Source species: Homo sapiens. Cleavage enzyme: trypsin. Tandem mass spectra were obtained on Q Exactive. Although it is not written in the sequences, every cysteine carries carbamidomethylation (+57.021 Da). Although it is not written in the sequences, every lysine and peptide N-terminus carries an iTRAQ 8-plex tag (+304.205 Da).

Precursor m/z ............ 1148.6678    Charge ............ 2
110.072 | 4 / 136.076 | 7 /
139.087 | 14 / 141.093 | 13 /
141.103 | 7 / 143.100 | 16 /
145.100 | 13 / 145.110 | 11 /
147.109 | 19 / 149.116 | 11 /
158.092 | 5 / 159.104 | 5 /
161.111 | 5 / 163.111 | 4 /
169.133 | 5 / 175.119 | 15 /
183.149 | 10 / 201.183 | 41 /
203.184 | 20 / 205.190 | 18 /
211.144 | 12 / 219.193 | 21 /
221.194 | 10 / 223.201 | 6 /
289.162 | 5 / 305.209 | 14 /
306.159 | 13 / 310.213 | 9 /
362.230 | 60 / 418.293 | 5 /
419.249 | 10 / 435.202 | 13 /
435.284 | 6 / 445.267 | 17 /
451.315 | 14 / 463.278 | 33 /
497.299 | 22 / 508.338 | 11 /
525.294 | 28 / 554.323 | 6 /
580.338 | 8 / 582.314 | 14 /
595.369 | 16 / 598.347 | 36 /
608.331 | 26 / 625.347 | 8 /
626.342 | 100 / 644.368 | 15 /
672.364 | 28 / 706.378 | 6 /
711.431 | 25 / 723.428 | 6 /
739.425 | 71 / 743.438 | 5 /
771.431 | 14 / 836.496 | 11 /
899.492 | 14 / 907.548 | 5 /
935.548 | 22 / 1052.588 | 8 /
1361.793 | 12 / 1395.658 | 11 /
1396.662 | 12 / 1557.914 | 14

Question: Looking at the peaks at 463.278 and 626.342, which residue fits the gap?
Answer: Observed 163.064, residue mass 163.063, matched to tyrosine (Y).

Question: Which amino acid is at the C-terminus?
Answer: Lysine, symbol K.

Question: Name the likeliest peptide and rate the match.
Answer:
1) GTYIPVPIVSELQSGK, probability 0.99

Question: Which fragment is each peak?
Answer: {"Imm-Y": 136.076, "int IP-CO": 183.149, "int IP": 211.144, "tag ion": 305.209, "int IPV": 310.213, "b_1": 362.230, "a_2": 435.284, "b_2-H2O": 445.267, "y_1": 451.315, "b_2": 463.278, "y_2": 508.338, "y_3": 595.369, "a_3": 598.347, "b_3-H2O": 608.331, "b_3": 626.342, "a_4": 711.431, "y_4": 723.428, "b_4": 739.425, "a_6": 907.548, "b_6": 935.548, "y_7": 1052.588, "y_10": 1361.793, "y_12": 1557.914}